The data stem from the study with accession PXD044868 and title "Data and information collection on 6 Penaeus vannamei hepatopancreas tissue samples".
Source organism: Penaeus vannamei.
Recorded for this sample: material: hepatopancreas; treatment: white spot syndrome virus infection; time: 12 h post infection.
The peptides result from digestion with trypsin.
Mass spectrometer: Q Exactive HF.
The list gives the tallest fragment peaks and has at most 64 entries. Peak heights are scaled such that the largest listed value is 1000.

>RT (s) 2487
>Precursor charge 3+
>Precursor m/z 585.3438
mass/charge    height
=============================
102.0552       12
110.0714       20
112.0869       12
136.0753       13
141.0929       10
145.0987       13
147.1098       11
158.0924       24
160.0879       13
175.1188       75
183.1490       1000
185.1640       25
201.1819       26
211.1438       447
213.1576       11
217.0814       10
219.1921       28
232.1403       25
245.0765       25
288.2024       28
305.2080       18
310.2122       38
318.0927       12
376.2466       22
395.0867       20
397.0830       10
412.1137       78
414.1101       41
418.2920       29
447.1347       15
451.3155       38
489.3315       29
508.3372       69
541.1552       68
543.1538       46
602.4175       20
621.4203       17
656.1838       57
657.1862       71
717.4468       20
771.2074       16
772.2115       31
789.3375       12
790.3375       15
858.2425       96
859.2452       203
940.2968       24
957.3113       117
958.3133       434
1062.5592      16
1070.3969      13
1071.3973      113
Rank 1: (+304.21)-ALLDETN(+0.98)ALGK(+304.21) (85%); else other (15%)
Molecular formula: C63[13C]14H132N18[15N]2O25 | Mass error: +0.7 ppm | Matched intensity: 7% | Bond coverage: 8 of 10 | From protein: Dystonin (C7M84_001424, A0A423TTR8) | Protein positions: 1725-1735 | Residues whose order the peaks leave open: E5-N7
Labelled peaks:
y(2)	508.34
y(1)	451.32
b(2)	489.33
b(1)	376.25
b(4)	717.45
b(3)	602.42
y(3)	621.42
b(7)	1062.56
Imm-E	102.06